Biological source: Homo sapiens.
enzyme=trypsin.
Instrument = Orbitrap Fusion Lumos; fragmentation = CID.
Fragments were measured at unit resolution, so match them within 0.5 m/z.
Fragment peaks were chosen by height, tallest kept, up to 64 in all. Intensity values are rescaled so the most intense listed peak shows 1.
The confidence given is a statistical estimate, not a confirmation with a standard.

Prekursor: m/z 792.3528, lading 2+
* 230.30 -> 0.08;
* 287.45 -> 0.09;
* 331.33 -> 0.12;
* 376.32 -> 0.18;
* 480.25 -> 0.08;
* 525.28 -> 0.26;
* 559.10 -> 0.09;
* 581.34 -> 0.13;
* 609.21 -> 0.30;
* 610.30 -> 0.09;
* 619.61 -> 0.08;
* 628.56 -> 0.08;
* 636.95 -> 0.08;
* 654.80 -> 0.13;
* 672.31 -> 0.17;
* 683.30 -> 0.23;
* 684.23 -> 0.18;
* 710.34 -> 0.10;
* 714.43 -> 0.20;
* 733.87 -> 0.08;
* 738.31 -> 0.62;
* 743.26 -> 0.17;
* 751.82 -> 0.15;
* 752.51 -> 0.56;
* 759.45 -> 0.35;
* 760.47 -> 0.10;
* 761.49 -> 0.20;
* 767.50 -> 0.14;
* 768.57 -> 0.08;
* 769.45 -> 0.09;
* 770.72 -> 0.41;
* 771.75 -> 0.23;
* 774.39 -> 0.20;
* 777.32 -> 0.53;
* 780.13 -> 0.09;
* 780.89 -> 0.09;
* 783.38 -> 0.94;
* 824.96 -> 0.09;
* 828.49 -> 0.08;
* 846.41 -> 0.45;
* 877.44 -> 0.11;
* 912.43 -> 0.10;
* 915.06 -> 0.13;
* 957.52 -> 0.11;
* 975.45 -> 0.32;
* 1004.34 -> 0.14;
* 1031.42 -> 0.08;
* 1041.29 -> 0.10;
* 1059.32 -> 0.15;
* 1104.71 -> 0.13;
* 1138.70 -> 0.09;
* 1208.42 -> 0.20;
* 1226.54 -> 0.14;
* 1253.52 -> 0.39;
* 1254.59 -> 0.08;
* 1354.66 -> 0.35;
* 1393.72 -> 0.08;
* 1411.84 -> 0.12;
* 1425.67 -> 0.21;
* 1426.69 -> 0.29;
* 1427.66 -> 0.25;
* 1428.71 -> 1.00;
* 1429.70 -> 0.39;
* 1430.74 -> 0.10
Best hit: (+229.16)-TC(+45.99)EESSFC(+45.99)K(+229.16)
How sure: 99%
Mods: a TMT 6/10/11-plex tag on the N-terminus, methylthio (MMTS) blocking on C2, methylthio (MMTS) blocking on C8 and a TMT 6/10/11-plex tag on K9; Molecular formula: C59[13C]8H108N12[15N]2O21S4; Monoisotopic mass: 1582.6905 Da; Error: +0.3 ppm; Intensity explained: 40%; Backbone bonds with an ion: 8 of 8; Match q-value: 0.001; Source protein: Neutral alpha-glucosidase AB (GANAB, Q14697); Species: Homo sapiens; Precursor neutral mass: 1582.691 Da; Order not shown by the fragments: none
What each peak is:
* 230.30 -> 0.08 = unassigned;
* 287.45 -> 0.09 = unassigned;
* 331.33 -> 0.12 = b1;
* 376.32 -> 0.18 = y1;
* 480.25 -> 0.08 = b2;
* 525.28 -> 0.26 = y2;
* 559.10 -> 0.09 = unassigned;
* 581.34 -> 0.13 = a3;
* 609.21 -> 0.30 = b3;
* 610.30 -> 0.09 = b3 13C;
* 619.61 -> 0.08 = unassigned;
* 628.56 -> 0.08 = unassigned;
* 636.95 -> 0.08 = unassigned;
* 654.80 -> 0.13 = unassigned;
* 672.31 -> 0.17 = y3;
* 683.30 -> 0.23 = unassigned;
* 684.23 -> 0.18 = unassigned;
* 710.34 -> 0.10 = a4;
* 714.43 -> 0.20 = unassigned;
* 733.87 -> 0.08 = unassigned;
* 738.31 -> 0.62 = b4;
* 743.26 -> 0.17 = unassigned;
* 751.82 -> 0.15 = unassigned;
* 752.51 -> 0.56 = unassigned;
* 759.45 -> 0.35 = y4;
* 760.47 -> 0.10 = y4 13C;
* 761.49 -> 0.20 = unassigned;
* 767.50 -> 0.14 = unassigned;
* 768.57 -> 0.08 = unassigned;
* 769.45 -> 0.09 = unassigned;
* 770.72 -> 0.41 = unassigned;
* 771.75 -> 0.23 = unassigned;
* 774.39 -> 0.20 = unassigned;
* 777.32 -> 0.53 = unassigned;
* 780.13 -> 0.09 = unassigned;
* 780.89 -> 0.09 = unassigned;
* 783.38 -> 0.94 = prec-H2O^2;
* 824.96 -> 0.09 = unassigned;
* 828.49 -> 0.08 = y5-H2O;
* 846.41 -> 0.45 = y5;
* 877.44 -> 0.11 = unassigned;
* 912.43 -> 0.10 = b6;
* 915.06 -> 0.13 = unassigned;
* 957.52 -> 0.11 = unassigned;
* 975.45 -> 0.32 = y6;
* 1004.34 -> 0.14 = unassigned;
* 1031.42 -> 0.08 = a7;
* 1041.29 -> 0.10 = unassigned;
* 1059.32 -> 0.15 = b7;
* 1104.71 -> 0.13 = unassigned;
* 1138.70 -> 0.09 = unassigned;
* 1208.42 -> 0.20 = b8;
* 1226.54 -> 0.14 = unassigned;
* 1253.52 -> 0.39 = y8;
* 1254.59 -> 0.08 = y8 13C;
* 1354.66 -> 0.35 = unassigned;
* 1393.72 -> 0.08 = unassigned;
* 1411.84 -> 0.12 = unassigned;
* 1425.67 -> 0.21 = unassigned;
* 1426.69 -> 0.29 = unassigned;
* 1427.66 -> 0.25 = unassigned;
* 1428.71 -> 1.00 = unassigned;
* 1429.70 -> 0.39 = unassigned;
* 1430.74 -> 0.10 = unassigned